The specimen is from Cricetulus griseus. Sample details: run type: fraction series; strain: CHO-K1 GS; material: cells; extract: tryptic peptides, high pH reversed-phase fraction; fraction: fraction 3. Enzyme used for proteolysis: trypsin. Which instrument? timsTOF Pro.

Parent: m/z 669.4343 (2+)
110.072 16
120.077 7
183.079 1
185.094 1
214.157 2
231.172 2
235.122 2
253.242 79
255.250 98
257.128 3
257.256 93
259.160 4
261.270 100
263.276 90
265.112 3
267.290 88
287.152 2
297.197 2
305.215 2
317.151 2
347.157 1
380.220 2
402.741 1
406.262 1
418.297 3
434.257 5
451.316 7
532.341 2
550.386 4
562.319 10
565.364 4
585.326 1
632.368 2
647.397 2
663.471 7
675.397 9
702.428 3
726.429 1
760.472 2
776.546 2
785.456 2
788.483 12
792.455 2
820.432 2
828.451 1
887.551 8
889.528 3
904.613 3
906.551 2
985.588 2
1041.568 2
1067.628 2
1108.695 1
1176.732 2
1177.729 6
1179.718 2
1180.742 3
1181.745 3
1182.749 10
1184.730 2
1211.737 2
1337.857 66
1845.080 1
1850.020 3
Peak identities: 451.316 y1; 550.386 y2; 663.471 y3; 776.546 y4; 904.613 y6; 434.257 b1; 562.319 b3; 675.397 b4; 788.483 b5; 887.551 b6; 406.262 a1; 1337.857 p; 305.215 whole tag
ID: [TMTpro]-EGALIVK[TMTpro], very likely, 90%
Mods: a TMTpro tag on the N-terminus and a TMTpro tag on K7 | Formula: C49[13C]14H110N10[15N]4O16 | Bond coverage: 5 of 6 | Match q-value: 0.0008 | Source protein: Zona pellucida binding protein 2 (Zpbp2, A0A3L7HCJ9) | Residues: 90-96 | Organism: Cricetulus griseus | Residues the ladder does not order: G2-A3